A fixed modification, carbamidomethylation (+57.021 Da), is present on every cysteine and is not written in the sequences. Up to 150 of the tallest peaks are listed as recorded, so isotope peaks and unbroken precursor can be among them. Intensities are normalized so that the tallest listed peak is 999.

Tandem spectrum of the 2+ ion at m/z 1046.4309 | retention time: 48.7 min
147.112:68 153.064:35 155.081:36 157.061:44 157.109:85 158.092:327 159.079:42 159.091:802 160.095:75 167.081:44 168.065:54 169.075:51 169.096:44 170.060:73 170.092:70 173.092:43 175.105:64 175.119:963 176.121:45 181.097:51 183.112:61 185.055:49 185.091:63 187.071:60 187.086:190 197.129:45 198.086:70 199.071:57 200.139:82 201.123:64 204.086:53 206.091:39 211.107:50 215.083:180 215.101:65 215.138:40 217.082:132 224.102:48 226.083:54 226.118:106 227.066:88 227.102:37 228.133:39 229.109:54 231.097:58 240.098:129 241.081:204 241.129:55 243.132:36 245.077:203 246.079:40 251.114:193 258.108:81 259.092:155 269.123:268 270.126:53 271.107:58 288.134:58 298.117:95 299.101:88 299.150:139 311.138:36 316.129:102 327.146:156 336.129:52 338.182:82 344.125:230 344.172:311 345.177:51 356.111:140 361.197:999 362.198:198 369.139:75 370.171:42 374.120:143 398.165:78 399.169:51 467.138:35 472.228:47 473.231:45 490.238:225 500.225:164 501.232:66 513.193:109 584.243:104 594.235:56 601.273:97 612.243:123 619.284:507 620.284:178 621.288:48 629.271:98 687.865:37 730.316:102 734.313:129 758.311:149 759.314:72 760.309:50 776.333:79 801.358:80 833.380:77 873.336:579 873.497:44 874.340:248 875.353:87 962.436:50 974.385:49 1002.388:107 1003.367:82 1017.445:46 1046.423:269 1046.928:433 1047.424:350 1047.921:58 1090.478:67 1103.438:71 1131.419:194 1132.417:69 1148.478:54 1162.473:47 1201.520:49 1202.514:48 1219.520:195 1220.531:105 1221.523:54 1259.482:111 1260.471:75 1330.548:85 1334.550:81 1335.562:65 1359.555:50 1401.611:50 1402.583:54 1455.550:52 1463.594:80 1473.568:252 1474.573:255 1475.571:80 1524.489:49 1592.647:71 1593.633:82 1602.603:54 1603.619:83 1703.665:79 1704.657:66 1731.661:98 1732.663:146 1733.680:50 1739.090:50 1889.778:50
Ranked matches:
1. [Formyl]-WEREEDEEQVDEEWR [medium, 80%]
2. other [very low, 20%]
Ions assigned: y1-H2O (157.109), y1-NH3 (158.092), immonium W (159.091), immonium W isotope (160.095), y1 (175.119), y1 isotope (176.121), a1 (187.086), int(QV-CO) (200.139), b1 (215.083), int(VD) (215.101), int(ED-CO) (217.082), int(ED-H2O) (227.066), int(QV) (228.133), int(EE-CO) (231.097), int(EQ-H2O) (240.098), int(EE-H2O) (241.081), int(ED) (245.077), int(ED) isotope (246.079), int(EQ) (258.108), int(EE) (259.092), a2 (316.129), b2 (344.125), y2-NH3 (344.172), y2-NH3 isotope (345.177), int(EED-H2O) (356.111), y2 (361.197), y2 isotope (362.198), int(EED) (374.120), a3 (472.228), y3 (490.238), b3 (500.225), b3 isotope (501.232), y4-H2O (601.273), b4-NH3 (612.243), y4 (619.284), y4 isotope (620.284), y4 2nd isotope (621.288), b4 (629.271), a5 (730.316), y5 (734.313), b5 (758.311), b5 isotope (759.314), y6 (833.380), b6 (873.336), b6 isotope (874.340), a7 (974.385), b7 (1002.388), y8 (1090.478), b8 (1131.419), b8 isotope (1132.417), y9-H2O (1201.520), y9-H2O isotope (1202.514), y9 (1219.520), y9 isotope (1220.531), b9 (1259.482), y10 (1334.550), y10 isotope (1335.562), b11-H2O (1455.550), y11 (1463.594), b11 (1473.568), b11 isotope (1474.573), b11 2nd isotope (1475.571), y12 (1592.647), b12 (1602.603), b12 isotope (1603.619), a13 (1703.665), a13 isotope (1704.657), b13 (1731.661), b13 isotope (1732.663), b13 2nd isotope (1733.680)

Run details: Cleavage enzyme: trypsin. The data were collected using HCD fragmentation.